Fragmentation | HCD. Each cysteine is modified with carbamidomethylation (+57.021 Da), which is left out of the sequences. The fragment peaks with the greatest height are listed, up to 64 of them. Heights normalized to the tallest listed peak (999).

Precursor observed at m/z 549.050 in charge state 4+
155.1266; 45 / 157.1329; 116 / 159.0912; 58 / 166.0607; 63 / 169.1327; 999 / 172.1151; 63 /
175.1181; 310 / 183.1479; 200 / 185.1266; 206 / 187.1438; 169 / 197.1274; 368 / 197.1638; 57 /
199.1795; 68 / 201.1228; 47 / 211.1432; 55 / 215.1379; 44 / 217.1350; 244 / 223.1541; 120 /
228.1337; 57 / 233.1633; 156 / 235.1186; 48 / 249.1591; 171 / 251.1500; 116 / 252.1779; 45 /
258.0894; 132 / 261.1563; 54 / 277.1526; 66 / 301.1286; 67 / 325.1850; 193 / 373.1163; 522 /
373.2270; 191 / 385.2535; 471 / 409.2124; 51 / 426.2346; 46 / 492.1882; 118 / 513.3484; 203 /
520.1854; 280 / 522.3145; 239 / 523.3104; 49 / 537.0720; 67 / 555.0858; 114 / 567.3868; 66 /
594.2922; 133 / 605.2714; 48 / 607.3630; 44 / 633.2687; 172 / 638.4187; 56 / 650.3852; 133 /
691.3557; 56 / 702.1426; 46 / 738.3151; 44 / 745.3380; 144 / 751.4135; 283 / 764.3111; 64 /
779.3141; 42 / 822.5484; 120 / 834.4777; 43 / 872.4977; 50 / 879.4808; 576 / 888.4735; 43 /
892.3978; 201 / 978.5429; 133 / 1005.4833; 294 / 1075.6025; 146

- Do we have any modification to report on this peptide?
  Modifications to report: none.

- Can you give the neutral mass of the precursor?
  Applying (m/z − 1.00728) × 4 yields 2192.171 Da.

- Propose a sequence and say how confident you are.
  KMIPCDFLIPVQTQHPIR
How sure: 0.99

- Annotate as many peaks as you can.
  - 175.1181: y(1)
- 251.1500: y(6) 3+
- 325.1850: int. PVQ
- 373.1163: int. PCD
- 373.2270: b(3)
- 385.2535: y(3)
- 426.2346: int. PVQT
- 520.1854: int. PCDF
- 522.3145: y(4)
- 633.2687: int. PCDFL
- 650.3852: y(5)
- 691.3557: int. PVQTQH
- 745.3380: b(6)
- 751.4135: y(6)
- 879.4808: y(7)
- 892.3978: b(7)
- 978.5429: y(8)
- 1005.4833: b(8)
- 1075.6025: y(9)

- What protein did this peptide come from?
  Glucose-6-phosphate isomerase (GPI, P06744), residues 400 to 417.

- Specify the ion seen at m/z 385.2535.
  m/z 385.2535 is y(3): the last 3 residues (PIR), charge 1+.

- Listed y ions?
  y1, y3, y4, y5, y6, y7, y8 and y9.

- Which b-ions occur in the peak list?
  b3, b6, b7 and b8.